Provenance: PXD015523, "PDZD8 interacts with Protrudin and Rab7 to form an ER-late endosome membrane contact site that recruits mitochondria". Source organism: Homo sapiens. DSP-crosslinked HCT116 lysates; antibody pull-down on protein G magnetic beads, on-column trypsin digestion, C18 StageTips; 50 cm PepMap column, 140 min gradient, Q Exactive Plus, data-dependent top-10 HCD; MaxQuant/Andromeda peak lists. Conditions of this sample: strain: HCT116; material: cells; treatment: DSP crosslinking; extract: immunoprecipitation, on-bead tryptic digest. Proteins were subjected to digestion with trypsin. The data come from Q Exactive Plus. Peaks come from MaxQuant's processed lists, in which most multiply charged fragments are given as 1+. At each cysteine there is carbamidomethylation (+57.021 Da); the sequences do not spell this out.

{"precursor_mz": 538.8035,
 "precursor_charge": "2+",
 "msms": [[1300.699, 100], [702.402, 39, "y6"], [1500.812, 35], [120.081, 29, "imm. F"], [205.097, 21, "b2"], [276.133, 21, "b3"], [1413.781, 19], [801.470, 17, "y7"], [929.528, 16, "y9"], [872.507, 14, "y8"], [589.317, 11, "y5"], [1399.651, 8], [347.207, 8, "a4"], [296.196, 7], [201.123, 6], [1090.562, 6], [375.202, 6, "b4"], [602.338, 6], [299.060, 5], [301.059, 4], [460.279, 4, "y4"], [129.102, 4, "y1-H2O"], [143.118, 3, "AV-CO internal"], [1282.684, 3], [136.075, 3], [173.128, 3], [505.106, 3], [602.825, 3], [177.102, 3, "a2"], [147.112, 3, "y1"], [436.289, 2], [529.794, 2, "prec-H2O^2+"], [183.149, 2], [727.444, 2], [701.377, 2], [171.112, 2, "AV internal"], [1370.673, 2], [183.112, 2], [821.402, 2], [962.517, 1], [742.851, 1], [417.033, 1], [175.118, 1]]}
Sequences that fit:
* FGAVLEALEK | 99%
Elemental formula: C50H81N11O15
Calculated monoisotopic mass: 1075.5914 Da
Error: +1.0 ppm
Share of listed intensity explained: 47%
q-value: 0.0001
Precursor neutral mass: 1075.592 Da